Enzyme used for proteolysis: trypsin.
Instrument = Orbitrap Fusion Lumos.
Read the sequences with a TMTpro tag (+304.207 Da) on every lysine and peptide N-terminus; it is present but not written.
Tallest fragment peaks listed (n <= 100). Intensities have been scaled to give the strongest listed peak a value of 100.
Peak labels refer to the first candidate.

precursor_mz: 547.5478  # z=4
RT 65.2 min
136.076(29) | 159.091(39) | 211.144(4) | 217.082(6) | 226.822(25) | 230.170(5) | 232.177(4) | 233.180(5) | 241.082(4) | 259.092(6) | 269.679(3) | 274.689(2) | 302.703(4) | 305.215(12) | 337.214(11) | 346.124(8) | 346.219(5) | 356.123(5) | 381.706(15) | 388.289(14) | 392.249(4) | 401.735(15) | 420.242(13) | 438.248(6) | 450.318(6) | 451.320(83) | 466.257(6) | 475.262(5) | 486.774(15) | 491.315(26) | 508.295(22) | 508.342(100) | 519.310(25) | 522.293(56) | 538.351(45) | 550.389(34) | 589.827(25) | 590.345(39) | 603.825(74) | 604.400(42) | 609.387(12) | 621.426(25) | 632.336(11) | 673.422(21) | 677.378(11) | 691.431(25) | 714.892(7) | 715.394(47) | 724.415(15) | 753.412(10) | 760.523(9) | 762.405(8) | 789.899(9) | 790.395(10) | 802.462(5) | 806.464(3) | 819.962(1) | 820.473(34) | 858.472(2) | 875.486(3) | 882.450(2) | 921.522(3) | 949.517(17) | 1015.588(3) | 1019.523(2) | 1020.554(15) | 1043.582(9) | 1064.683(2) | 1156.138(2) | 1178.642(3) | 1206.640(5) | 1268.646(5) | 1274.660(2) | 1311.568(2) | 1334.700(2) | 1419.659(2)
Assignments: 136.076 is imm(Y), 159.091 is imm(W), 269.679 is y2++, 305.215 is intact tag, 381.706 is b4++, 438.248 is b5++, 451.320 is y1, 486.774 is b6++, 522.293 is b7++, 538.351 is y2, 603.825 is b8++, 609.387 is y3, 724.415 is y4, 762.405 is b4, 789.899 is b11++, 790.395 is b11++ M+1, 875.486 is b5, 1015.588 is a7, 1043.582 is b7, 1178.642 is a8, 1206.640 is b8
Putative peptide: REGDLPAYWADASK
Confidence in the match: 99%
Formula: C86[13C]14H153N21[15N]4O29
Backbone bonds with an ion: 9 of 13
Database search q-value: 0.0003
Order not shown by the fragments: R1-D4, W9-A10
Likely also present: SVLSEEALGK/3 at m/z 547.66, with 491.315 is b2, 508.342 is y2, 604.400 is b3, 621.426 is y3, 691.431 is b4, 820.473 is b5, 949.517 is b6, 1020.554 is b7